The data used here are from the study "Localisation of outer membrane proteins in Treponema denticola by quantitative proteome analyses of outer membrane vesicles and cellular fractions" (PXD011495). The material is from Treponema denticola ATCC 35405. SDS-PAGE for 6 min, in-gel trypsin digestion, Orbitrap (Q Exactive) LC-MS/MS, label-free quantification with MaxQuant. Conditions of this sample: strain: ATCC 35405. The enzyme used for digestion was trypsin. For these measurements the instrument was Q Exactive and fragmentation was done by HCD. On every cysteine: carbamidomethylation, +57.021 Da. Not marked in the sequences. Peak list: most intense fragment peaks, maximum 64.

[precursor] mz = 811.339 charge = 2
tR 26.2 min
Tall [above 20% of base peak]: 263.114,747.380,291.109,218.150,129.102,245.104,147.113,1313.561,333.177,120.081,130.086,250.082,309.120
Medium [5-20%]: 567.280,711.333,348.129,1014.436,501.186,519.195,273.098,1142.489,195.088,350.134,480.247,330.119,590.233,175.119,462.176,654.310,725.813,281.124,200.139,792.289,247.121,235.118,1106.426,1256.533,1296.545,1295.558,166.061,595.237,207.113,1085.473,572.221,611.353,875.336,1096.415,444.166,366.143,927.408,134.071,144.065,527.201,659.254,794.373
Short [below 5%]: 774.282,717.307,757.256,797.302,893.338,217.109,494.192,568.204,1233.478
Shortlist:
- (+42.01)-EHGNGASDTGSSFDAK, probability 85%
PTMs: acetylation on the N-terminus
Elemental formula: C65H96N20O29
Theoretical neutral mass: 1620.6652 Da
Matched intensity: 60%
Source protein: KaiC-like domain-containing protein (TDE_1050, Q73NV2)
Position in protein: 205-220
Precursor neutral mass: 1620.663 Da
Assignments:
mz,ion
120.08,immonium F
129.10,y1-H2O
130.09,y1-NH3
144.07,a1
147.11,y1
195.09,int HG
200.14,y2-H2O
218.15,y2
281.12,a2
291.11,b2-H2O
309.12,b2
333.18,y3
348.13,b3-H2O
350.13,int SFD
366.14,b3
462.18,b4-H2O
480.25,y4
519.20,b5-H2O
567.28,y5
590.23,b6-H2O
654.31,y6
711.33,y7
717.31,y15-NH3²⁺
725.81,y15²⁺
792.29,b8-H2O
794.37,y8-H2O
893.34,b9-H2O
927.41,y9
1014.44,y10
1085.47,y11
1142.49,y12
1256.53,y13
1295.56,y14-H2O
1296.55,y14-NH3
1313.56,y14